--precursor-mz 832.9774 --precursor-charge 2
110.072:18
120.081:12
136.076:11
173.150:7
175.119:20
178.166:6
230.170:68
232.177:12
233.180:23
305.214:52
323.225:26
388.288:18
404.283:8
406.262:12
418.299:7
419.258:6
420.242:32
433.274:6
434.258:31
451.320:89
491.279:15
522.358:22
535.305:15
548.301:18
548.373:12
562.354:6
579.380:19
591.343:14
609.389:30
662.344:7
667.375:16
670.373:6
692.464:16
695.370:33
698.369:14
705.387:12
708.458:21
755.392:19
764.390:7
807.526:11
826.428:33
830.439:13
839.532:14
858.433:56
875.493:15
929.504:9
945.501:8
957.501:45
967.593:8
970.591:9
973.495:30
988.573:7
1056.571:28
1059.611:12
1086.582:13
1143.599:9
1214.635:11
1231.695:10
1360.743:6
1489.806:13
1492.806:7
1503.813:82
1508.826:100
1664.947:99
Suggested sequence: (tmtpro)-ETYGAFLQK(tmtpro) (confidence 99%)
Modified residues: a TMTpro tag on the N-terminus and a TMTpro tag on K9 | Molecular formula: C65[13C]14H123N13[15N]4O21 | Calculated monoisotopic mass: 1663.9431 Da | Share of listed intensity explained: 37% | Bonds covered: 8 of 8 | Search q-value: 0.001 | Protein: Exocyst complex component 7 (EXOC7, Q9UPT5) | Residues: 694-702 | Neutral mass: 1663.940 Da | Order not fixed by the main ion series: none
Peak labels: 1664.947: precursor; 451.320: y1; 305.214: whole tag; 826.428: b5; 434.258: b1; 973.495: b6; 755.392: b4; 579.380: y2; 692.464: y3; 535.305: b2; 839.532: y4; 698.369: b3; 1086.582: b7; 120.081: immonium F; 406.262: a1; 1214.635: b8; 136.076: immonium Y; 1231.695: y8; 945.501: a6; 967.593: y6; 562.354: y2-NH3; 670.373: a3

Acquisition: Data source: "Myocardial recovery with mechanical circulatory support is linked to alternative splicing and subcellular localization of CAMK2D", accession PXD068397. The sample analysed here came from Homo sapiens. Enzyme: trypsin. The instrument used was Q Exactive HF-X. The peak lists were processed by MaxQuant, which moves fragments of known charge to their 1+ m/z.